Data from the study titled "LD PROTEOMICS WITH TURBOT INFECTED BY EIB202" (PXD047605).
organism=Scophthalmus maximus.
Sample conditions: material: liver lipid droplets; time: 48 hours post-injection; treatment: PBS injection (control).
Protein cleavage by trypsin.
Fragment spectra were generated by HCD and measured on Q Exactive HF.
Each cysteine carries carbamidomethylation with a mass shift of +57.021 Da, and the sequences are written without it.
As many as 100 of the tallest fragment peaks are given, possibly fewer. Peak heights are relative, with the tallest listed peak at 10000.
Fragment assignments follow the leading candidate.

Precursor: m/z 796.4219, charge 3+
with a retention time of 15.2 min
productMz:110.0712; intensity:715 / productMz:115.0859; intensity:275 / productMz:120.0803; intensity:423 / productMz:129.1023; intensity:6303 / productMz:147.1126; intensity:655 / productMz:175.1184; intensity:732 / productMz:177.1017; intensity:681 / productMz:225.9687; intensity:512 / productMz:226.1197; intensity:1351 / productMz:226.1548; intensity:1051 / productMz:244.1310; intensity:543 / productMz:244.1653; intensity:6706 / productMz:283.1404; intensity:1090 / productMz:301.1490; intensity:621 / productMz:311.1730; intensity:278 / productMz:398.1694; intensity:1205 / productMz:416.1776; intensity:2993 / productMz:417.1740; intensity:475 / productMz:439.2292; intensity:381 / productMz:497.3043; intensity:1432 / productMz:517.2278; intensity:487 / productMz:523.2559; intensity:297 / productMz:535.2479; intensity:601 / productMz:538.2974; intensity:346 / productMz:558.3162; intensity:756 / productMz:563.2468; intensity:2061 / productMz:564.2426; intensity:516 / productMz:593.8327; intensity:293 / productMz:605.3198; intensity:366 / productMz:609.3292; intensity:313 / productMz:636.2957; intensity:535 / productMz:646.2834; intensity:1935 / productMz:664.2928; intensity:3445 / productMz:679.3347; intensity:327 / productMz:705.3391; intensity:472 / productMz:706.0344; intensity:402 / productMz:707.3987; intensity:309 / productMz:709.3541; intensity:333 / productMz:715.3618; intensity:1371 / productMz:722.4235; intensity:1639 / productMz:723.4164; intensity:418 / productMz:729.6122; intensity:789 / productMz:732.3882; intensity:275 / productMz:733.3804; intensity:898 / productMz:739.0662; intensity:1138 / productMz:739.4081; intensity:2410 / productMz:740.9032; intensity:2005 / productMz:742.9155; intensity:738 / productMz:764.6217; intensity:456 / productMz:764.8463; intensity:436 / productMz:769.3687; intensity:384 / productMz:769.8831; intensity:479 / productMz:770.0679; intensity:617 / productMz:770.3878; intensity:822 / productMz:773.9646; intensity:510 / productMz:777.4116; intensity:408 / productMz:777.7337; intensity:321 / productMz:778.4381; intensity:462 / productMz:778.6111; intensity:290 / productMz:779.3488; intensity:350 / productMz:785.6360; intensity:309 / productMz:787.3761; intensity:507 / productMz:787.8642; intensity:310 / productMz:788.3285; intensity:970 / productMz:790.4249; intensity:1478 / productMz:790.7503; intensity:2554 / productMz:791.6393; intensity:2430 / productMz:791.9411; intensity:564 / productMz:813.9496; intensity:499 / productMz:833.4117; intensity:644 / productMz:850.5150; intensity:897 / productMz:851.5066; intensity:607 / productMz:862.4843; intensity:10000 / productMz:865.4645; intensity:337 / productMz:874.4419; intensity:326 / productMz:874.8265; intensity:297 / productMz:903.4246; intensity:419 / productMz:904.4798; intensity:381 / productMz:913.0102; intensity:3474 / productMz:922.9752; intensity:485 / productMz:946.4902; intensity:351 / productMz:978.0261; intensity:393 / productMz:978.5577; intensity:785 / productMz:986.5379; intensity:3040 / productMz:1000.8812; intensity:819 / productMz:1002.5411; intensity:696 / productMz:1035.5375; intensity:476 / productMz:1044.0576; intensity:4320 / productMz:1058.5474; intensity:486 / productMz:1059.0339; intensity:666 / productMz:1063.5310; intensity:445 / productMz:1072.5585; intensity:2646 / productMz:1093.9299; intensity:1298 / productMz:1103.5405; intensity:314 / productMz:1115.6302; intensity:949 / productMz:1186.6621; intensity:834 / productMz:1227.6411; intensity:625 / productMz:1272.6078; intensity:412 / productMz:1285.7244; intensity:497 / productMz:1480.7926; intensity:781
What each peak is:
110.0712  imm(H)
120.0803  imm(F)
129.1023  y(1)-H2O
147.1126  y(1)
226.1197  internal PQ
226.1548  y(2)-H2O
244.1653  y(2)
283.1404  b(3)-H2O
301.1490  b(3)
398.1694  b(4)-H2O
416.1776  b(4)
439.2292  internal PAAAQ
497.3043  y(5)
535.2479  a(5)
538.2974  internal PAAAQV
558.3162  y(10) 2+
563.2468  b(5)
593.8327  y(11) 2+
636.2957  a(6)
646.2834  b(6)-H2O
664.2928  b(6)
705.3391  b(14) 2+
707.3987  y(13) 2+
722.4235  y(7)
739.0662  y(21) 3+
742.9155  y(14) 2+
769.3687  b(15) 2+
777.4116  y(22) 3+
778.4381  y(15) 2+
790.4249  prec-H2O 3+
790.7503  prec-NH3 3+
813.9496  y(16) 2+
833.4117  b(16) 2+
850.5150  y(8)
862.4843  y(17) 2+
903.4246  b(9)
904.4798  y(18)-NH3 2+
913.0102  y(18) 2+
978.0261  y(19)-NH3 2+
978.5577  y(9)
986.5379  y(19) 2+
1035.5375  y(20)-NH3 2+
1044.0576  y(20) 2+
1063.5310  b(21)-H2O 2+
1072.5585  b(21) 2+
1115.6302  y(10)
1186.6621  y(11)
1272.6078  b(13)
1285.7244  y(12)
Plausible peptides: {"GDKDFTPAAAQVAHQKPQPGVPK": 0.99}
Mods: none
Bond coverage: 19 of 22
Observed mass: 2386.244 Da